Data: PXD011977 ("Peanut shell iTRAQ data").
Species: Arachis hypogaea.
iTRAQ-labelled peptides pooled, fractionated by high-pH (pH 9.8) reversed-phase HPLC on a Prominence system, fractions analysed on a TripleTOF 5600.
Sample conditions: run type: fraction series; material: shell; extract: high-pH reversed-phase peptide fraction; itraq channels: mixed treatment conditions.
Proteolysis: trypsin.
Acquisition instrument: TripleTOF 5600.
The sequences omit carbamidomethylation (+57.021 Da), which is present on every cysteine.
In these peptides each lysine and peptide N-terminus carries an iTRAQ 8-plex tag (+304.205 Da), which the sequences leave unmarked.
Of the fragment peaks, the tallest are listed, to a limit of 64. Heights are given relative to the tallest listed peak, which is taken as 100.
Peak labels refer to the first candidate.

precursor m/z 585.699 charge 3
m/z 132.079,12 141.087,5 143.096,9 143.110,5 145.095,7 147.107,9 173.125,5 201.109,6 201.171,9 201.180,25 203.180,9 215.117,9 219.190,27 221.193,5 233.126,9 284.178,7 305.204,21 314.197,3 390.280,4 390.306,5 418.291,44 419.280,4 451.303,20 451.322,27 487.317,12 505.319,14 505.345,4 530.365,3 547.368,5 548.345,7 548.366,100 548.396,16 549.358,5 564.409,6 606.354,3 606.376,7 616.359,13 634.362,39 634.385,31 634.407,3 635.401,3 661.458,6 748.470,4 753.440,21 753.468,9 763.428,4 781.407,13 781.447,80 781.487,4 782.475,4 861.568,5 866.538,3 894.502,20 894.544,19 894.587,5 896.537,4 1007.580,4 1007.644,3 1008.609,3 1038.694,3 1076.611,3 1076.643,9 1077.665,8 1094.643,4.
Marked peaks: 390.306 is a1 | 418.291 is b1 | 451.322 is y1 | 487.317 is b2-H2O | 505.319 is b2 | 548.366 is y2 | 606.376 is a3 | 616.359 is b3-H2O | 634.362 is b3 | 661.458 is y3 | 753.440 is a4 | 763.428 is b4-H2O | 781.447 is b4 | 861.568 is y5 | 1076.643 is b7-H2O | 1094.643 is b7
Rank 1: ISEFILSLPK
Certainty: almost certain, 99%
Elemental formula: C69[13C]14H139N17[15N]2O21
Backbone bonds with an ion: 8 of 9
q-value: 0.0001
Organism: Arachis hypogaea
Measured neutral mass: 1754.075 Da
Stretches of unproven order: L6-S7